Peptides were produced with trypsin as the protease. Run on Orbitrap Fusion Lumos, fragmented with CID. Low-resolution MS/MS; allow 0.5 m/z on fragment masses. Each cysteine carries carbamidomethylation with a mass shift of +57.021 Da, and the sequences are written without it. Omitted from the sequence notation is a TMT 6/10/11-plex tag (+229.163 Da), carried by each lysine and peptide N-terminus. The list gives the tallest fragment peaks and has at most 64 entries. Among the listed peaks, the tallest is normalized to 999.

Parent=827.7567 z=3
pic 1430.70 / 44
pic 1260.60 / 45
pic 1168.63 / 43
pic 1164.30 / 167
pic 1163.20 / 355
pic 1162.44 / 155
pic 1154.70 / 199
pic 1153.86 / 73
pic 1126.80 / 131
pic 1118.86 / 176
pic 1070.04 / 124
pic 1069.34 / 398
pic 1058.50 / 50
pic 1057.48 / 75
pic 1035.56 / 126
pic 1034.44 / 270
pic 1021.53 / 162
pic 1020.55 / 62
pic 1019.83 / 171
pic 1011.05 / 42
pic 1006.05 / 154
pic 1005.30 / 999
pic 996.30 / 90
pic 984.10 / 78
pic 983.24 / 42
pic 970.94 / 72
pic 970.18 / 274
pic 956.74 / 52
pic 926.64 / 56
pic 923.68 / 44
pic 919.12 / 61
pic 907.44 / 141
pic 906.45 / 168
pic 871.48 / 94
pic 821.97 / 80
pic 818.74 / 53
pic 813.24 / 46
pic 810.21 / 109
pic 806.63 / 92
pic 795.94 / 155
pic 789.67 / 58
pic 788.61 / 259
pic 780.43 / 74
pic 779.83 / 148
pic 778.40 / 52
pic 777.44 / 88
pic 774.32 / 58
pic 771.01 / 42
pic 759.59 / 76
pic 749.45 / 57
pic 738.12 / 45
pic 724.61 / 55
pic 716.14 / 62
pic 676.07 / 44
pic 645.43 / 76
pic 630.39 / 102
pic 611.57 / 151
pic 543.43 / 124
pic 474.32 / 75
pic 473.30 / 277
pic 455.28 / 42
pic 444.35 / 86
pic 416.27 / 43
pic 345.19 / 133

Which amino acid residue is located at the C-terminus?
Arginine (R)

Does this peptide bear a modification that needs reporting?
Nope.

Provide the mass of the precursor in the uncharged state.
2480.248 Da; that is (m/z − 1.00728) times 3.

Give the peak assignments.
473.30: y4, 645.43: y6, 611.57: y11 2+, 676.07: y12 2+, 724.61: y13 2+, 926.64: y16 2+, 970.18: y17 2+, 1019.83: y18 2+, 444.35: b2, 543.43: b3, 630.39: b4, 777.44: b5, 906.45: b6, 1034.44: b7, 1260.60: b9, 919.12: b14 2+, 1005.30: b16 2+, 1118.86: b18 2+, 455.28: y4-H2O, 871.48: y8-NH3, 1057.48: y10-NH3, 1430.70: y13-NH3, 416.27: a2, 749.45: a5, 345.19: y3 or b1, 779.83: y14-NH3 2+ or y14-H2O 2+, 788.61: y14 2+ or b12-H2O 2+, 1069.34: y19 2+ or b17 2+, 474.32: y4 M+1, 778.40: b5 M+1, 1035.56: b7 M+1, 1058.50: y10-NH3 M+1

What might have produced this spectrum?
- DVVSFEQPEFSVSRGDQVAR	high, 99%

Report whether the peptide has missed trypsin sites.
Missed after R14; count 1.

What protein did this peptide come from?
Integrin beta-4 (ITGB4, P16144), residues 990 to 1009.

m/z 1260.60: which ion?
What appears at m/z 1260.60 is b9, namely the first 9 residues (DVVSFEQPE), charge 1+.

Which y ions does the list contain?
y4, y6, y11, y12, y13, y16, y17 and y18.